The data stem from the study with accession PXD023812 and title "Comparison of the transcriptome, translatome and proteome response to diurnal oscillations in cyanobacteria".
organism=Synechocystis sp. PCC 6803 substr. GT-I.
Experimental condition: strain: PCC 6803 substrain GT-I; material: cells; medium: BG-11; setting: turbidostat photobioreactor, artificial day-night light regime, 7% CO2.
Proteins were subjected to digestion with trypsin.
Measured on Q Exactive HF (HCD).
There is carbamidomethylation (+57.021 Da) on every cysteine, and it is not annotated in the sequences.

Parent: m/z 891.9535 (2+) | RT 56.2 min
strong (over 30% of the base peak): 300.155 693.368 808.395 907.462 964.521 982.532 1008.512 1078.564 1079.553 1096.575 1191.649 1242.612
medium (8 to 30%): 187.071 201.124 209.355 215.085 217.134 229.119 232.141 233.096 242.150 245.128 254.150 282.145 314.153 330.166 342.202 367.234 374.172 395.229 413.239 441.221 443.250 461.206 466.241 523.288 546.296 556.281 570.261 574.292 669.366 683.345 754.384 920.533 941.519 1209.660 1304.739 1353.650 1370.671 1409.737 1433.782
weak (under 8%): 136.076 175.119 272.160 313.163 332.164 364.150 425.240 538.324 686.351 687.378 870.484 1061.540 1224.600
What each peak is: y(1) at 175.119, y(2) at 232.141, y(4) at 466.241, y(6) at 693.368, y(7) at 808.395, y(8) at 907.462, y(9) at 1008.512, y(10) at 1079.553, y(11) at 1242.612, y(12) at 1370.671, b(2) at 187.071, b(3) at 300.155, b(4) at 413.239, y(10)-H2O at 1061.540, y(11)-H2O at 1224.600, y(12)-NH3 at 1353.650, b(3)-H2O at 282.145, b(4)-H2O at 395.229, b(5)-H2O at 523.288, b(6)-H2O at 686.351, a(3) at 272.160, internal TV at 201.124, internal LQ at 242.150, Y immonium at 136.076
Leading candidate: EGILQYATVN[Deamidated]NLSFGR
Confidence: 98%
Mods: deamidation on N10; Theoretical neutral mass: 1781.8948 Da; Error: -1.3 ppm; Share of listed intensity explained: 47%; Bond coverage: 12 of 15; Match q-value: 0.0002; Protein: Putative peroxiredoxin sll0755 (sll0755, Q55624); Residues: 134-149; Organism: Synechocystis sp.